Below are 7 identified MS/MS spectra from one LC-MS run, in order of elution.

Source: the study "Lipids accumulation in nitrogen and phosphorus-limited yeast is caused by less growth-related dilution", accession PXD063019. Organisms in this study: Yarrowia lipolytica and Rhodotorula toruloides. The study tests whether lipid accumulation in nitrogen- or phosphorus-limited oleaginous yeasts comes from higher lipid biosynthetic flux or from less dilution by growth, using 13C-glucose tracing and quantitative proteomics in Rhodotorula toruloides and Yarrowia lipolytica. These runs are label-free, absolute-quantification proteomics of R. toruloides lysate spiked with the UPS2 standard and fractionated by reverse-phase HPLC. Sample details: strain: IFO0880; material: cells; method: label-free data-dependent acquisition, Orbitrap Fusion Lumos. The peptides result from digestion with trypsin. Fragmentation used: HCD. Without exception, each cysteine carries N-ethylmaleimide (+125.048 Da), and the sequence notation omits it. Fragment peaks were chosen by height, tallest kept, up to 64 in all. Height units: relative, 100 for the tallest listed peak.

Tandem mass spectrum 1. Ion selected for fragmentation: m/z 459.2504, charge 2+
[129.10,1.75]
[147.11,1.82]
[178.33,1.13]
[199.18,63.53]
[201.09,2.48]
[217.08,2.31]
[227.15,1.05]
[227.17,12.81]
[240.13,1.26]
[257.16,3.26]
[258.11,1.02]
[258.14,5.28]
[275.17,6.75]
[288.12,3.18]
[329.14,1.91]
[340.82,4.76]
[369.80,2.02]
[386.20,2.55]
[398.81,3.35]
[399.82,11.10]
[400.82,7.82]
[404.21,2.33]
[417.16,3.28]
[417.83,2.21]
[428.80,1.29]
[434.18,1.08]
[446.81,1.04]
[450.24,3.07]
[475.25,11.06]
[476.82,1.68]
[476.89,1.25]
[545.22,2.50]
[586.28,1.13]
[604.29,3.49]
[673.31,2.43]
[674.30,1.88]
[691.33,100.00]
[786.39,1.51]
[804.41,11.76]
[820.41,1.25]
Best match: LISEAEQK
ID confidence: 99%
Alternative assignments: none
Calculated mass: 916.4866 Da; Intensity explained: 85%; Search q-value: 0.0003
What each peak is:
y1-H2O	129.10
y1	147.11
a2	199.18
int. EA	201.09
int. SE	217.08
b2	227.17
y2-H2O	257.16
int. EQ	258.11
y2-NH3	258.14
y2	275.17
int. SEA	288.12
int. AEQ	329.14
y3-H2O	386.20
y3	404.21
int. SEAE	417.16
precursor-H2O++	450.24
y4	475.25
y5-H2O	586.28
y5	604.29
y6-H2O	673.31
y6-NH3	674.30
y6	691.33
y7-H2O	786.39
y7	804.41

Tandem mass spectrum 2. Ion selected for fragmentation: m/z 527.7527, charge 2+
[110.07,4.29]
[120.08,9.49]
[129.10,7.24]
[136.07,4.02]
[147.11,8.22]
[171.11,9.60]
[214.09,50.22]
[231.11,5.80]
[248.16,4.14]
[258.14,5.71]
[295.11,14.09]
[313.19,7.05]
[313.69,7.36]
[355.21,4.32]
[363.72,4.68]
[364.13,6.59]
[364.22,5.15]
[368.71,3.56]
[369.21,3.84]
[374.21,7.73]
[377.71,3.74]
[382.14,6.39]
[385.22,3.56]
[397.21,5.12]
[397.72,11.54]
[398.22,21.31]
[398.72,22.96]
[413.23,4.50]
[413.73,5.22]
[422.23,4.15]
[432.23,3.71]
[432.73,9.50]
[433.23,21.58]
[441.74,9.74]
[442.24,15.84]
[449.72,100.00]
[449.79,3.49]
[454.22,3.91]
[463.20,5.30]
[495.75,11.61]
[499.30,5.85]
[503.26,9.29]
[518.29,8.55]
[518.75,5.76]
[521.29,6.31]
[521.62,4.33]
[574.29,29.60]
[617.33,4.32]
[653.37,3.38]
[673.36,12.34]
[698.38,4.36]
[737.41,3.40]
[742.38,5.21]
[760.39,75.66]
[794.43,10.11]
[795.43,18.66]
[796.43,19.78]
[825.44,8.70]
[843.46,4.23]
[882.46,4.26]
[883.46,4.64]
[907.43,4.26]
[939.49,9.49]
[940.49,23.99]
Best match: FM(+15.99)SVAEAAGR
ID confidence: 99%
Alternative assignments: none
Calculated mass: 1053.4913 Da; Intensity explained: 30%; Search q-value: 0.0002
What each peak is:
immonium F	120.08
b2-CH4SO	231.11
int. SVA	258.14
b2	295.11
b3-H2O	364.13
y4	374.21
b3	382.14
y9++	454.22
b4-H2O	463.20
precursor-CH4SO++	495.75
y5	503.26
precursor-H2O++	518.75
y6	574.29
y7	673.36
y8-H2O	742.38
y8	760.39
y9	907.43

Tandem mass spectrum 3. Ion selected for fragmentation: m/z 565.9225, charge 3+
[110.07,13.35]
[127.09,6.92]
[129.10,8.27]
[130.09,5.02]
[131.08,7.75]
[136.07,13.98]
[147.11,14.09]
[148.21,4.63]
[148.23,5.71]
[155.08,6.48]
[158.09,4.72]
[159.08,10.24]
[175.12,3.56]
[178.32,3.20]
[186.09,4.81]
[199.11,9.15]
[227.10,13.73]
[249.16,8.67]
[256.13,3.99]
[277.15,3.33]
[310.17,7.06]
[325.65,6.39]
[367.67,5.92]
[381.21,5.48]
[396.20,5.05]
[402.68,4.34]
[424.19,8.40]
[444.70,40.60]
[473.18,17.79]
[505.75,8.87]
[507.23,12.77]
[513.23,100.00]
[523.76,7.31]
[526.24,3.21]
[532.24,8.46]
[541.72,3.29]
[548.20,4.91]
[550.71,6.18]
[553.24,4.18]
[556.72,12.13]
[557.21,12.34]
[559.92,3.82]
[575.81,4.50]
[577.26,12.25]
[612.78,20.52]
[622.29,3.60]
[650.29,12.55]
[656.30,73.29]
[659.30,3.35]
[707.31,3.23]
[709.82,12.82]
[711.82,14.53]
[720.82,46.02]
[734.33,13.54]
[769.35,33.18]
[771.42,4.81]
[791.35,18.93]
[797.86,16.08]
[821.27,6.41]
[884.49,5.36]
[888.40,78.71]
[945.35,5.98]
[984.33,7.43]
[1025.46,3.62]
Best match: TGPESAGAHPGPACYR
ID confidence: 99%
Alternative assignments: none
Calculated mass: 1694.7471 Da; Intensity explained: 69%; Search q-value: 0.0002
What each peak is:
immonium H	110.07
int. GP-CO	127.09
a2	131.08
immonium Y	136.07
int. GP	155.08
y1-NH3	158.09
b2	159.08
y1	175.12
int. PE-CO	199.11
int. PE	227.10
b3	256.13
y5++	367.67
y7++	444.70
y8++	513.23
y15+++	532.24
precursor-H2O+++	559.92
y10++	577.26
y11++	612.78
y12++	656.30
y13-H2O++	711.82
y13++	720.82
y5	734.33
y14++	769.35
y6	791.35
y15++	797.86
y7	888.40
y8	1025.46

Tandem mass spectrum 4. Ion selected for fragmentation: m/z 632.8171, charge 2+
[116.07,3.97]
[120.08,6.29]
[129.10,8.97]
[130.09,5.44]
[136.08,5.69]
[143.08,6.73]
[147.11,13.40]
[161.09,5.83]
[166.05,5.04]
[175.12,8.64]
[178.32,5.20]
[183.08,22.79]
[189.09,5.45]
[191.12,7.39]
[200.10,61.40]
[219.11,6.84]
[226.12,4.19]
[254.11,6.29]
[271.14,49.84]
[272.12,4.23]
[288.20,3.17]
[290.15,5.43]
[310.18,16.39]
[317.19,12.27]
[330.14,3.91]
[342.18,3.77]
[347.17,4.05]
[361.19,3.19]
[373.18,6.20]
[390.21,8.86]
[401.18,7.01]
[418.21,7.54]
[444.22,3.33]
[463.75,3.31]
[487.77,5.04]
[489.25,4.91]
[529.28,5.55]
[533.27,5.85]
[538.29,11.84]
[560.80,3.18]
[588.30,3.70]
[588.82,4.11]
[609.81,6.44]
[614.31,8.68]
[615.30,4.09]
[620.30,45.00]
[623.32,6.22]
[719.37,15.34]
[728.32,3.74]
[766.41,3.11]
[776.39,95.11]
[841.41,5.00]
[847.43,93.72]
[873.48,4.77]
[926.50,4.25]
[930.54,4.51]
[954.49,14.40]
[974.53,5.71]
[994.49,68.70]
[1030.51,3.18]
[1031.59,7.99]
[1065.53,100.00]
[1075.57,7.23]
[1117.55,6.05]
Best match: AQAFAGVSTDAAR
ID confidence: 99%
Alternative assignments: none
Calculated mass: 1263.6208 Da; Intensity explained: 75%; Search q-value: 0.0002
What each peak is:
immonium F	120.08
int. AA	143.08
int. ST-CO	161.09
y1	175.12
b2-NH3	183.08
int. ST	189.09
int. AF-CO	191.12
b2	200.10
int. AF	219.11
b3-NH3	254.11
b3	271.14
int. AFA	290.15
y3	317.19
int. QAF	347.17
a4	390.21
b4-NH3	401.18
b4	418.21
b5	489.25
y5	533.27
y12-H2O++	588.30
y6	620.30
y7	719.37
y8	776.39
y9	847.43
y10	994.49
y11	1065.53

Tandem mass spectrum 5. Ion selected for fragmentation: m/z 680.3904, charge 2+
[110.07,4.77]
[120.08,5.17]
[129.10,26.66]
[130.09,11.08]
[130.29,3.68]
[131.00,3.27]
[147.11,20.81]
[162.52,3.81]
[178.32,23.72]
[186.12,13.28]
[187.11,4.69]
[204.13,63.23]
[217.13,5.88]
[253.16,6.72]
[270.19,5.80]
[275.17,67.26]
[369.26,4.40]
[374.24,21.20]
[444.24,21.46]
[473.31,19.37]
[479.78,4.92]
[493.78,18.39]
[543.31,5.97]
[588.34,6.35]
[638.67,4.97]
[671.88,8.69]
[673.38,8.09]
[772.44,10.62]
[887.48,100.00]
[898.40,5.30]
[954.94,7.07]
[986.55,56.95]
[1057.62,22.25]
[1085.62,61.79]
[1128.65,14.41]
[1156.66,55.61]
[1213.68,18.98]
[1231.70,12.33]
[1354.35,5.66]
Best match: IRQQFVDVVAGK
ID confidence: 99%
Alternative assignments: none
Calculated mass: 1358.7670 Da; Intensity explained: 88%; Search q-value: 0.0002
What each peak is:
immonium F	120.08
y1-H2O	129.10
y1-NH3	130.09
y1	147.11
y2-H2O	186.12
y2-NH3	187.11
y2	204.13
b2-NH3	253.16
b2	270.19
y3	275.17
y4	374.24
b7++	444.24
y5	473.31
b8++	493.78
b9++	543.31
y6	588.34
precursor-NH3++	671.88
b5	673.38
b6	772.44
b7	887.48
b8	986.55
a9	1057.62
b9	1085.62
a10	1128.65
b10	1156.66
b11	1213.68

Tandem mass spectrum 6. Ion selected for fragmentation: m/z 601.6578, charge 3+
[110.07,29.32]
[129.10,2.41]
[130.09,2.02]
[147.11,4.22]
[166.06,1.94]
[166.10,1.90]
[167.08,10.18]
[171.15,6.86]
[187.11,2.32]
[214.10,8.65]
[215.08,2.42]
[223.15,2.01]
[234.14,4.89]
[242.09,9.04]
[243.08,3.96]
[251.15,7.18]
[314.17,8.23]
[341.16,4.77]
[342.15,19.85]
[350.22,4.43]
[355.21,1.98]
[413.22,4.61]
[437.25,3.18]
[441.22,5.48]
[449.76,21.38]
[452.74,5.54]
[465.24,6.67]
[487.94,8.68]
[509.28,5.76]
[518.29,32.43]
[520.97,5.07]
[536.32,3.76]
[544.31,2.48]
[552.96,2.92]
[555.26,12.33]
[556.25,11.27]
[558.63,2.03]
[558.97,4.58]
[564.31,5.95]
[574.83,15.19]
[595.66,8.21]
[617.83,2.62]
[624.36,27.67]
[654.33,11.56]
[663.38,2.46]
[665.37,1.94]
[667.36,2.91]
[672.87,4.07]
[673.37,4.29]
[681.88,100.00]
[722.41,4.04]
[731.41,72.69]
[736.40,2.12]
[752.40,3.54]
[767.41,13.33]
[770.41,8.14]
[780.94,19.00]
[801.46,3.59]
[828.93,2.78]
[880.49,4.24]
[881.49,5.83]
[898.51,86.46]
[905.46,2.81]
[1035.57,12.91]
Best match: (-17.03)-QMVVDVLHPTRPNVSK
ID confidence: 99%
Alternative assignments: none
Calculated mass: 1801.9509 Da; Intensity explained: 79%; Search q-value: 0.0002
What each peak is:
immonium H	110.07
y1-H2O	129.10
y1-NH3	130.09
y1	147.11
int. VS	187.11
a2	215.08
int. LH-CO	223.15
y2	234.14
b2	243.08
int. LH	251.15
b3	342.15
int. VLH	350.22
int. PTR	355.21
b4	441.22
y8++	449.76
int. DVLH	465.24
y13+++	487.94
y9-H2O++	509.28
y9++	518.29
y14+++	520.97
y5	544.31
b5	556.25
y10++	574.83
precursor-H2O+++	595.66
y11++	624.36
int. PTRPNV	665.37
y12-H2O++	672.87
y12-NH3++	673.37
y12++	681.88
y13-H2O++	722.41
y13++	731.41
y14++	780.94
y7	801.46
b15++	828.93
y8-H2O	880.49
y8-NH3	881.49
y8	898.51
y9	1035.57

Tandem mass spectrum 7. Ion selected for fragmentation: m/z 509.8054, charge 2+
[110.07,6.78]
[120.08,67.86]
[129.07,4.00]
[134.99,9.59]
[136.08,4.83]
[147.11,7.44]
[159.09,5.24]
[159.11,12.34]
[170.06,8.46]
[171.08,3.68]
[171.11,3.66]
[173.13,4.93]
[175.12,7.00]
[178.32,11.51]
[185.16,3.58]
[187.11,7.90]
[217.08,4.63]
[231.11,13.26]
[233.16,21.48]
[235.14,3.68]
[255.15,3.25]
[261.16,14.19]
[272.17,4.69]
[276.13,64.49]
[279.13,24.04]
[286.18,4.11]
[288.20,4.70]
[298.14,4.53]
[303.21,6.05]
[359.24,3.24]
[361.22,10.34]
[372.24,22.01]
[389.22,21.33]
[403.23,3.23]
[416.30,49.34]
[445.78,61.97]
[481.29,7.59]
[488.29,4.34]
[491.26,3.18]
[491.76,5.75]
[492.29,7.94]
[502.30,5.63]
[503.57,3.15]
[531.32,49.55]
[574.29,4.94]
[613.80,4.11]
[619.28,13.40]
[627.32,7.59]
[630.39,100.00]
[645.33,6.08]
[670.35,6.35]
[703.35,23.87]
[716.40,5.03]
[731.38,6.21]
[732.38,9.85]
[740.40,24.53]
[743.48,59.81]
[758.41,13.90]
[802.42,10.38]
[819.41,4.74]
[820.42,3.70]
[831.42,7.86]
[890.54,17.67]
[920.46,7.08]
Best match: GAFLVDIRK
ID confidence: 99%
Alternative assignments: none
Calculated mass: 1017.5971 Da; Intensity explained: 63%; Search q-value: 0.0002
What each peak is:
immonium F	120.08
b2	129.07
y1	147.11
int. FL-CO	233.16
int. FL	261.16
b3	276.13
y2	303.21
a4	361.22
y6++	372.24
b4	389.22
y3	416.30
y7++	445.78
y8++	481.29
b5	488.29
y4	531.32
y5	630.39
b7	716.40
y6	743.48
y7	890.54